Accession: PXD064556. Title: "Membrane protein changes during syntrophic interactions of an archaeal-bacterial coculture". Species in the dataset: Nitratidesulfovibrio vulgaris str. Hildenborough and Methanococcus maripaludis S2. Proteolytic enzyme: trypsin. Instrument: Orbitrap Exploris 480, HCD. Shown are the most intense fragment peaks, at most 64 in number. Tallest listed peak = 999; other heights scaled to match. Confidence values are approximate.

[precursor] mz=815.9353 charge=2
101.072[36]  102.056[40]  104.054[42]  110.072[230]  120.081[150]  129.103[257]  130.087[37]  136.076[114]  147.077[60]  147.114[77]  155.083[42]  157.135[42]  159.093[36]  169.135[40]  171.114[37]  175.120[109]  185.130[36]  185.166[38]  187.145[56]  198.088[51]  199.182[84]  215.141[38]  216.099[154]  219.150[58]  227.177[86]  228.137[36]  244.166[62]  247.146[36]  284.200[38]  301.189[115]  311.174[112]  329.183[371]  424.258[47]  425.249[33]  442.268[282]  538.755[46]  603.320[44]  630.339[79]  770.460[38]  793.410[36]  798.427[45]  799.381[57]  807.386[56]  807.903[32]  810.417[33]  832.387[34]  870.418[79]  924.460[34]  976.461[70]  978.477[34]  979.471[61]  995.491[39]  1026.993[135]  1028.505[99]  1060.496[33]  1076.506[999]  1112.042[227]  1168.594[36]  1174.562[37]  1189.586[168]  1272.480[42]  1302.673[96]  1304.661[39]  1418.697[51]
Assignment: NTLLIPFNDEEAVR (very strong, 99%)
Formula: C72H115N19O24 | Mass error: +12.1 ppm | Explained intensity: 52% | Cleavages seen: 6 of 13 | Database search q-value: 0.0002 | Source protein: Glutamate-1-semialdehyde 2,1-aminomutase (hemL, Q6M0P5) | Position in protein: 178-191 | Protein's organism: Methanococcus maripaludis | Precursor neutral mass: 1629.856 Da | Order taken from the database: N1-T2, P6-F7, N8-V13
Annotated peaks: 1076.506 is y9, 329.183 is b3, 442.268 is b4, 1189.586 is y10, 216.099 is b2, 120.081 is immonium F, 301.189 is a3, 311.174 is b3-H2O, 175.120 is y1, 1302.673 is y11, 227.177 is int. LL, 199.182 is int. LL-CO, 187.145 is int. TL-CO, 198.088 is b2-H2O, 424.258 is b4-H2O, 538.755 is y9^2+, 102.056 is immonium E, 215.141 is int. TL, 171.114 is int. AV, 832.387 is y7